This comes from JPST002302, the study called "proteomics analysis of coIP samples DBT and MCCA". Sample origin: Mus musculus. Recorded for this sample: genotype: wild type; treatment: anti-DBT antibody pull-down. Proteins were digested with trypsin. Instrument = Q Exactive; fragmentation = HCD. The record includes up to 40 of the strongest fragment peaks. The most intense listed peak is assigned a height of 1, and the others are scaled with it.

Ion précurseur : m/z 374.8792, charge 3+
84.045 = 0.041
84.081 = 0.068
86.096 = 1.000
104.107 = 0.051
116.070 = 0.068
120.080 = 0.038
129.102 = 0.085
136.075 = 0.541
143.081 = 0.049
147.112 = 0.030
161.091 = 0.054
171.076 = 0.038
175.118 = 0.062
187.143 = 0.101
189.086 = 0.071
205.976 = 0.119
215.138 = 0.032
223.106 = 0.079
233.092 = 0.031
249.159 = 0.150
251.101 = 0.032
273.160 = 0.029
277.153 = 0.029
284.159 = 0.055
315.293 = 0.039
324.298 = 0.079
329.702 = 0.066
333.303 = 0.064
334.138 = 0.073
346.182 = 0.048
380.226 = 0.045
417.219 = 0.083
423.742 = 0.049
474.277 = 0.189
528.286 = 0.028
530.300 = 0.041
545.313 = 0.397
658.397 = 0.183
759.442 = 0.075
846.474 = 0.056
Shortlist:
1. IYSTLAGNRK | 0.99
Chemical formula: C49H83N15O15; Error: -3.1 ppm; Share of listed intensity explained: 79%; Backbone bonds with an ion: 6 of 9; Source protein: Electrogenic aspartate/glutamate antiporter SLC25A13, mitochondrial (Slc25a13, Q9QXX4); Position in protein: 236-245; Organism: Mus musculus; Precursor neutral mass: 1121.616 Da; Order not shown by the fragments: I1-Y2, G7-R9
Assignments: 84.081 (K-NH3 immonium) | 86.096 (L/I immonium) | 129.102 (y1-H2O) | 136.075 (Y immonium) | 147.112 (y1) | 161.091 (internal-ST-CO) | 171.076 (internal-ST-H2O) | 187.143 (internal-TL-CO) | 189.086 (internal-ST) | 215.138 (internal-TL) | 223.106 (internal-YS-CO) | 233.092 (internal-YS-H2O) | 249.159 (a2) | 251.101 (internal-YS) | 273.160 (y5 2+) | 277.153 (b2) | 329.702 (y6 2+) | 380.226 (y7 2+) | 423.742 (y8 2+) | 474.277 (y4) | 528.286 (y5-NH3) | 545.313 (y5) | 658.397 (y6) | 759.442 (y7) | 846.474 (y8)